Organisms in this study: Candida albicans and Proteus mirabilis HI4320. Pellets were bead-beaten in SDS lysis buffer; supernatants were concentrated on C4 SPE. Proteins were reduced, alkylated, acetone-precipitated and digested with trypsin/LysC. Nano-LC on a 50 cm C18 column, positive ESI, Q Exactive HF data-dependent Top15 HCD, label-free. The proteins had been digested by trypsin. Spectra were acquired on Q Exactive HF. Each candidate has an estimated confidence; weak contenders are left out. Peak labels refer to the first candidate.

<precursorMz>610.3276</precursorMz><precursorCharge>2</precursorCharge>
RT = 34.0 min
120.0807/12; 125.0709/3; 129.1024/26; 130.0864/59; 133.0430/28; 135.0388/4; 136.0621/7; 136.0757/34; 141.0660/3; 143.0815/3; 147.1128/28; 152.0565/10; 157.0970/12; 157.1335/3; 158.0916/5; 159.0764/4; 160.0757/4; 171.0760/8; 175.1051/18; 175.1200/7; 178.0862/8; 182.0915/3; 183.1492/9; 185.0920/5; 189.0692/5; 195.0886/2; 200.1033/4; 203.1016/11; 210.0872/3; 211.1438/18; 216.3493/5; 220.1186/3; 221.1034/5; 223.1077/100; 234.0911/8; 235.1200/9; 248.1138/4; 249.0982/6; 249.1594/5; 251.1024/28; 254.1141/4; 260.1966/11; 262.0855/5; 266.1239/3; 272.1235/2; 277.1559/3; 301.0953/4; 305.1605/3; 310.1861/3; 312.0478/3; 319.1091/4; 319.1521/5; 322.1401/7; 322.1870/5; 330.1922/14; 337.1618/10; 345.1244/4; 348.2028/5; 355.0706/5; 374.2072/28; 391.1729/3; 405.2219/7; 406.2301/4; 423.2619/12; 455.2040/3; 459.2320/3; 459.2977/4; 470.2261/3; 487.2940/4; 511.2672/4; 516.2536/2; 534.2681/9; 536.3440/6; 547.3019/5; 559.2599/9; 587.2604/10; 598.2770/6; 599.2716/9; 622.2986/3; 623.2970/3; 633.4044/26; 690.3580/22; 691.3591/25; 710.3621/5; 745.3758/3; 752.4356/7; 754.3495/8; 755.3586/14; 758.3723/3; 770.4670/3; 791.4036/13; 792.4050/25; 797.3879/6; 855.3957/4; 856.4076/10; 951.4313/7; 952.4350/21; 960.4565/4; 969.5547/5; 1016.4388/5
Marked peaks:
| m/z | ion |
|---|---|
| 129.1024 | y1-18 |
| 130.0864 | y1-17 |
| 136.0757 | Imm-Y |
| 147.1128 | y1 |
| 223.1077 | a2 |
| 251.1024 | b2 |
| 260.1966 | y2 |
| 322.1401 | b3 |
| 337.1618 | internal AQH |
| 348.2028 | internal HPL |
| 374.2072 | internal PLY |
| 406.2301 | y3-17 |
| 423.2619 | y3 |
| 487.2940 | internal PLYI |
| 511.2672 | internal HPLY |
| 536.3440 | y4 |
| 559.2599 | a5 |
| 587.2604 | b5 |
| 633.4044 | y5 |
| 770.4670 | y6 |
| 797.3879 | b7 |
| 960.4565 | b8 |
| 969.5547 | y8 |
ID: SYAQHPLYIK
How sure: 99%
Mods: none
Formula: C58H86N14O15
Calculated monoisotopic mass: 1218.6397 Da
Precursor mass error: +0.8 ppm
Share of listed intensity explained: 44%
Cleavages seen: 8 of 9
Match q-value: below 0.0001
Source protein: Ferrochelatase (hemH, B4F1Q1)
Residues: 161-170
Protein's organism: Proteus mirabilis
Order not fixed by the main ion series: S1-Y2